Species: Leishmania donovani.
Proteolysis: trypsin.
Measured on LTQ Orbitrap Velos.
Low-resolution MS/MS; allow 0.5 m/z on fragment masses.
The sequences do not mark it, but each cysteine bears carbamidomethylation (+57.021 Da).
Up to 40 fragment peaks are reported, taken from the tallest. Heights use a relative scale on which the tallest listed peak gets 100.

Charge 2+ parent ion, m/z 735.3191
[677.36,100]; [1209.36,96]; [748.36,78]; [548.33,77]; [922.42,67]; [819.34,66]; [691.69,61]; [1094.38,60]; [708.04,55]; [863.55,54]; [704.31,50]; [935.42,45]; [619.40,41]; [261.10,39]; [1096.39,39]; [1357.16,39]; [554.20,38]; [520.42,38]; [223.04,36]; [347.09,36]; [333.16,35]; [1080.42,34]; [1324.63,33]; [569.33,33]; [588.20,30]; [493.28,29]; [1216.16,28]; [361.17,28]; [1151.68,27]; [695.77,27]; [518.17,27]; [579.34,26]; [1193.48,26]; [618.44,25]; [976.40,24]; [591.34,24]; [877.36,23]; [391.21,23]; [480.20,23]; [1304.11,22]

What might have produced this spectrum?
LFDCDAAESAENK (high)

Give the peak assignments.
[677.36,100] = y_6; [1209.36,96] = y_11; [748.36,78] = y_7; [548.33,77] = y_5; [922.42,67] = b_8; [819.34,66] = y_8; [691.69,61] = unknown; [1094.38,60] = y_10; [708.04,55] = unknown; [863.55,54] = unknown; [704.31,50] = unknown; [935.42,45] = unknown; [619.40,41] = unknown; [261.10,39] = y_2 or b_2; [1096.39,39] = unknown; [1357.16,39] = unknown; [554.20,38] = unknown; [520.42,38] = unknown; [223.04,36] = unknown; [347.09,36] = unknown; [333.16,35] = unknown; [1080.42,34] = b_10; [1324.63,33] = unknown; [569.33,33] = unknown; [588.20,30] = unknown; [493.28,29] = unknown; [1216.16,28] = unknown; [361.17,28] = unknown; [1151.68,27] = unknown; [695.77,27] = unknown; [518.17,27] = b_4-H2O; [579.34,26] = unknown; [1193.48,26] = unknown; [618.44,25] = unknown; [976.40,24] = unknown; [591.34,24] = unknown; [877.36,23] = unknown; [391.21,23] = unknown; [480.20,23] = unknown; [1304.11,22] = unknown